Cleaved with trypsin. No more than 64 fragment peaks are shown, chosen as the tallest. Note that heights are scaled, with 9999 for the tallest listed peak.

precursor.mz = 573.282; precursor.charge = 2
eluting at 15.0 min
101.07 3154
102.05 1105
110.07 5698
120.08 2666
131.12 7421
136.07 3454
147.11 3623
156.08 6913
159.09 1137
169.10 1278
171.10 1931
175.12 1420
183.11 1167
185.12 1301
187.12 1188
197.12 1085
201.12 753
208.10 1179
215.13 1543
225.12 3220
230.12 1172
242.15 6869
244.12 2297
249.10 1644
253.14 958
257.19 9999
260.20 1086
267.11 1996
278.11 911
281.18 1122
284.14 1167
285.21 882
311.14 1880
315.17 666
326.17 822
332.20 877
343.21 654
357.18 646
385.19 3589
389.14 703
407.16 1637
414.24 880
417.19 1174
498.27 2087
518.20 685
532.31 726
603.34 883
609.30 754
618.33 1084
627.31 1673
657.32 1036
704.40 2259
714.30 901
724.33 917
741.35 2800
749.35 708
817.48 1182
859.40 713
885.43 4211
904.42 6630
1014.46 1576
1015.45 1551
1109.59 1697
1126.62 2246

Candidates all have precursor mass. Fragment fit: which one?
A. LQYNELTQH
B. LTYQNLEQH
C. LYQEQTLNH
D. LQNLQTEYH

A = LQYNELTQH.

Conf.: 99%
Peak assignments: 110.07 -> imm H | 136.07 -> imm Y | 156.08 -> y1 | 225.12 -> b2-NH3 | 242.15 -> b2 | 267.11 -> y2-NH3 | 284.14 -> y2 | 357.18 -> NEL internal | 385.19 -> y3 | 407.16 -> YNE internal | 498.27 -> y4 | 609.30 -> y5-H2O | 627.31 -> y5 | 724.33 -> y6-NH3 | 741.35 -> y6 | 904.42 -> y7 | 1014.46 -> y8-H2O | 1015.45 -> y8-NH3